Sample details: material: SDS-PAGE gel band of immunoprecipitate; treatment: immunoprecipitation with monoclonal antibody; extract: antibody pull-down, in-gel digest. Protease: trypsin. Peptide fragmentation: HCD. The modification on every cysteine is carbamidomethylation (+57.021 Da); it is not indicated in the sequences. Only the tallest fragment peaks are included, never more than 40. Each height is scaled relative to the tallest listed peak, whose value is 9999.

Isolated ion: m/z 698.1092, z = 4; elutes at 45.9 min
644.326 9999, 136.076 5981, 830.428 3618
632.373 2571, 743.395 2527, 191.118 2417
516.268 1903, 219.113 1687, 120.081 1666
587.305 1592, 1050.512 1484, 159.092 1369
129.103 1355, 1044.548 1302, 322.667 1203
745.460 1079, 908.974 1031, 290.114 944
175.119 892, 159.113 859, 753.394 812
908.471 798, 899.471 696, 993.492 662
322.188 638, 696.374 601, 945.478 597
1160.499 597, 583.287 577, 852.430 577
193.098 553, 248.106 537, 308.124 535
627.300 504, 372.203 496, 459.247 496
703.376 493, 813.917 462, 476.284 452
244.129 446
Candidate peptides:
1) AFLDKQNQVKFGSYLGYSVGAGHFR (prob. 0.99)
Modifications: none
Chemical formula: C129H189N35O35
Theoretical neutral mass: 2788.4085 Da
Precursor mass error: -0.3 ppm
Bonds covered: 15 of 24
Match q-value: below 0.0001
Protein match: Integrin alpha-4 (ITGA4, P13612)
Organism: Homo sapiens
Precursor neutral mass: 2788.408 Da
What each peak is: 120.081 is immonium F | 136.076 is immonium Y | 175.119 is y1 | 191.118 is a2 | 219.113 is b2 | 244.129 is internal DK | 290.114 is internal GSY-H2O | 308.124 is internal GSY | 322.188 is y2 | 322.667 is y6^2+ | 372.203 is y7^2+ | 459.247 is y3 | 516.268 is y4 | 587.305 is y5 | 627.300 is y6-NH3 | 644.326 is y6 | 703.376 is b6 | 743.395 is y7 | 813.917 is b14^2+ | 830.428 is y8 | 945.478 is b8 | 993.492 is y9 | 1044.548 is b9 | 1050.512 is y10